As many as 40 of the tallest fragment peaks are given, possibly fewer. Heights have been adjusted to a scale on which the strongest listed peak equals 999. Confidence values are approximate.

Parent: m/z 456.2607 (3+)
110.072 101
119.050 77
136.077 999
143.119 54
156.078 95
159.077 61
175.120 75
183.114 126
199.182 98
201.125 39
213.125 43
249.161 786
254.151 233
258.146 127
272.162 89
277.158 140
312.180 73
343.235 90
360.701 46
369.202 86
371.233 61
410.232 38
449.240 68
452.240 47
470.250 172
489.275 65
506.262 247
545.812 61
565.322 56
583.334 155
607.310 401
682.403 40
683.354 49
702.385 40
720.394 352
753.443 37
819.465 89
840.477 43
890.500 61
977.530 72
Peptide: YLLSAVLTGHRH
How sure: 0.99
PTMs: none
Theoretical neutral mass: 1365.7517 Da
Species: Homo sapiens
Neutral mass: 1365.760 Da
Order not shown by the fragments: Y1-L2
Peak labels: 156.08: y1, 312.18: y2, 449.24: y3, 506.26: y4, 607.31: y5, 720.39: y6, 360.70: y6++, 819.47: y7, 410.23: y7++, 890.50: y8, 977.53: y9, 489.28: y9++, 545.81: y10++, 277.16: b2, 702.39: y6-H2O, 249.16: a2, 159.08: internal SA, 183.11: internal LS-H2O, 201.13: internal LS, 254.15: internal LSA-H2O, 258.15: internal SAV, 272.16: internal LSA, 371.23: internal LSAV, 452.24: internal TGHR, 110.07: Imm-H, 136.08: Imm-Y

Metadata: The sample originates from Homo sapiens. Ions fragmented via HCD.